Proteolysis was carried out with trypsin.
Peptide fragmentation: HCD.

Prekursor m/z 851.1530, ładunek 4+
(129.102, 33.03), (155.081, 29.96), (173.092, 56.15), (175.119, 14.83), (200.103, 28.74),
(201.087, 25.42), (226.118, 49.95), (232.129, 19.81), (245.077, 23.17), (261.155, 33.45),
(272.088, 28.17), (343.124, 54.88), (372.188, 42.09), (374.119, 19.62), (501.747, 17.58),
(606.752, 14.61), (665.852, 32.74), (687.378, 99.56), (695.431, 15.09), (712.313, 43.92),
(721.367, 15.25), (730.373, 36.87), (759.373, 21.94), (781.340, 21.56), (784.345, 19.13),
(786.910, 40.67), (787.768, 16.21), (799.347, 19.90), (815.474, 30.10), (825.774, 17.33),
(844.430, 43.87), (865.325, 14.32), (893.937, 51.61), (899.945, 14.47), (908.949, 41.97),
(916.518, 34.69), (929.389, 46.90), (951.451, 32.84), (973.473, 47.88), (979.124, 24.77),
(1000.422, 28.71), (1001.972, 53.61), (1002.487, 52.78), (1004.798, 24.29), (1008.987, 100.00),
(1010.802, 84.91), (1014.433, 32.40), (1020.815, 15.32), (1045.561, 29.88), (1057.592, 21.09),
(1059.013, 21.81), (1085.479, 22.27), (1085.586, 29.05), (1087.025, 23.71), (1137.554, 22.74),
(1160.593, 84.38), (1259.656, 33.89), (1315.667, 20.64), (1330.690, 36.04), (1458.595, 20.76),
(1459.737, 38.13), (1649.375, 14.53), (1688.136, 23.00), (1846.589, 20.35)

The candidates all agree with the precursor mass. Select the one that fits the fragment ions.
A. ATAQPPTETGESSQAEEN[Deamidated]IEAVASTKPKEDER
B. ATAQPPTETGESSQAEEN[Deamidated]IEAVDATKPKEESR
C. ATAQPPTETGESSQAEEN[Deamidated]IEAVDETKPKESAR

C = ATAQPPTETGESSQAEEN[Deamidated]IEAVDETKPKESAR. Matches among the b and y ions: 15 for A, 16 for B and 19 for C.

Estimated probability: 99%
Annotated peaks:
ion	m/z
y1 +R	175.119
y6	687.378
y7 +K	815.474
y8 +T	916.518
y9 +E	1045.561
y10 +D	1160.593
y11 +V	1259.656
y12 +A	1330.690
y12^2	665.852
y13 +E	1459.737
y13^2	730.373
y14^2 +I	786.910
y15^2 +N[Deamidated]	844.430
y16^2 +E	908.949
y17^2 +E	973.473
y18^2 +A	1008.987
y28^3	1010.802
b2 +AT	173.092
b4 +AQ	372.188
y13-H2O^2	721.367
y16-H2O^2	899.945
b2-H2O	155.081
b3-H2O	226.118
internal AQ	200.103
internal AE	201.087
internal EN[Deamidated]	245.077
internal EEN[Deamidated]	374.119